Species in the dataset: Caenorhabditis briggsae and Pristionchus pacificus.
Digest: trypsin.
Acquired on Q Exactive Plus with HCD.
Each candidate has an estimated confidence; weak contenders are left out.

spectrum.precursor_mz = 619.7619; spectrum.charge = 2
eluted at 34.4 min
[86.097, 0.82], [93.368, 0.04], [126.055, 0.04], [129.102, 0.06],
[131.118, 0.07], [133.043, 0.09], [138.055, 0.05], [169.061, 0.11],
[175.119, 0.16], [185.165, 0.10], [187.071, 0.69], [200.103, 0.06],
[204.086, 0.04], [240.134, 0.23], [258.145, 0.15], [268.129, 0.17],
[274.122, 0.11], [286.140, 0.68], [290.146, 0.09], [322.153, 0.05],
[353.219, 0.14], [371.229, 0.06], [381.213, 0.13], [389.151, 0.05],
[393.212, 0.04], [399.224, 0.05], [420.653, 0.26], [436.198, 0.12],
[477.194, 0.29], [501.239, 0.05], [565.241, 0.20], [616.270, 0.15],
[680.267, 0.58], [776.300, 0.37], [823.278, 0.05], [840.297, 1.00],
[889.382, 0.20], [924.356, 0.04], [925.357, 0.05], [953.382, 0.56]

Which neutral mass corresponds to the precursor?
The neutral mass is 1237.509 Da, from (m/z − 1.00728) × 2.

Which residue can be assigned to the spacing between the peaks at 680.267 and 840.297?
The distance between the peaks is 160.030, which fits the residue mass of cysteine (C) with carbamidomethylation, 160.031.

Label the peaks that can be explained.
840.30 y6
86.10 imm(L/I)
187.07 b2
286.14 b3
680.27 y5
953.38 y7
776.30 y6-CH4SO
477.19 y7^2
420.65 y6^2
889.38 y7-CH4SO
565.24 y4
268.13 b3-H2O
175.12 y1
616.27 y5-CH4SO
258.15 a3
381.21 b4-H2O
436.20 y3
274.12 LC[+57.0215] internal
169.06 b2-H2O
133.04 imm(C(cam))
371.23 a4
823.28 y6-NH3
389.15 LC[+57.0215]D internal
399.22 b4
501.24 y4-CH4SO
322.15 y2

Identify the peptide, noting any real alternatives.
EGVLC[+57.0215]DENM[+15.9949]R [confident, 99%]

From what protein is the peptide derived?
Pyruvate kinase (WBGene00108891, A0A2A6BV53, Pristionchus pacificus), residues 683 to 692.